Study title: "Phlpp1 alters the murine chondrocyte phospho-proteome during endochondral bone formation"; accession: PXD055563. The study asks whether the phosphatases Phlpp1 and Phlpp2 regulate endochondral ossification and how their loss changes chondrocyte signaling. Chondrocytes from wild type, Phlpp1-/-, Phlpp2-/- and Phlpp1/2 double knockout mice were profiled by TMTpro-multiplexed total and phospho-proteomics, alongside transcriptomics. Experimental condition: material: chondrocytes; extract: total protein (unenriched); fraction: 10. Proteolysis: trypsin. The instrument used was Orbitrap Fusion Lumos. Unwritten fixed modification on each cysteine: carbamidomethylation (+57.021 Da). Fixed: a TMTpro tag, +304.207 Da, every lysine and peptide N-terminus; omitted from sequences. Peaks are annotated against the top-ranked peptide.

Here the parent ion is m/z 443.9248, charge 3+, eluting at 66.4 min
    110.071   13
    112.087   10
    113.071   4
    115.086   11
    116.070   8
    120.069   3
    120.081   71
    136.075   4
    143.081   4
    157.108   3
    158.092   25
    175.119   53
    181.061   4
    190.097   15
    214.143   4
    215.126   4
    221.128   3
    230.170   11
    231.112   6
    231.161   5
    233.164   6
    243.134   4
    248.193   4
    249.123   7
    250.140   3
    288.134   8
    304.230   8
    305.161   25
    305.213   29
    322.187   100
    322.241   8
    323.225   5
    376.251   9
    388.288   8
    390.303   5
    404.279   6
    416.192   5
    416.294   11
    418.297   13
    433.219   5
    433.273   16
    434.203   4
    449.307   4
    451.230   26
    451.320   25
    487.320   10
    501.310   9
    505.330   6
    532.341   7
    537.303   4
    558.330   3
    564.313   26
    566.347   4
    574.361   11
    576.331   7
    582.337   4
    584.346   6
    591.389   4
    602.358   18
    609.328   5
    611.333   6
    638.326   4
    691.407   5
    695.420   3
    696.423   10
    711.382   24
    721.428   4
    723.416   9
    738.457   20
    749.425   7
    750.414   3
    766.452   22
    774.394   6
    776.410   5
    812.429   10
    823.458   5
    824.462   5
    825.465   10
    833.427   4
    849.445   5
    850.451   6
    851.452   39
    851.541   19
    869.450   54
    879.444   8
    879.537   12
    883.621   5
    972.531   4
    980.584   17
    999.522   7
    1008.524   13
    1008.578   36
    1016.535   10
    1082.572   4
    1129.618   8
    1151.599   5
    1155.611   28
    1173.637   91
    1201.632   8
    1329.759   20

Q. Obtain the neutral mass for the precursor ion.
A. 1328.753 Da, i.e. (m/z − 1.00728) × 3.

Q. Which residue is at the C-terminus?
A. The residue is arginine (R).

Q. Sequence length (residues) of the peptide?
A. Peptide length = 8 residues.

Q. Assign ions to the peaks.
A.
m/z 175.12: y1 +R
m/z 322.19: y2 +F
m/z 451.23: y3 +E
m/z 564.31: y4 +I
m/z 711.38: y5 +F
m/z 812.43: y6 +T
m/z 869.45: y7 +G
m/z 231.16: b1++ +R
m/z 766.45: b4 +GTF
m/z 879.54: b5 +I
m/z 1008.58: b6 +E
m/z 157.11: y1-H2O
m/z 158.09: y1-NH3
m/z 305.16: y2-NH3
m/z 433.22: y3-H2O
m/z 434.20: y3-NH3
m/z 501.31: b2-NH3
m/z 602.36: b3-NH3
m/z 749.43: b4-NH3
m/z 591.39: a3
m/z 738.46: a4
m/z 851.54: a5
m/z 980.58: a6
m/z 1329.76: prec
m/z 221.13: int TF-CO
m/z 231.11: int TF-H2O
m/z 243.13: int IE
m/z 249.12: int TF
m/z 112.09: imm R-NH3
m/z 120.08: imm F
m/z 305.21: intact tag

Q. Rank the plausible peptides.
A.
- RGTFIEFR (prob. 99%)

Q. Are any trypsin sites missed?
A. Missed cleavages: 1; C-terminal to R1.

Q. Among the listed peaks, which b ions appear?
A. b1, b4, b5 and b6.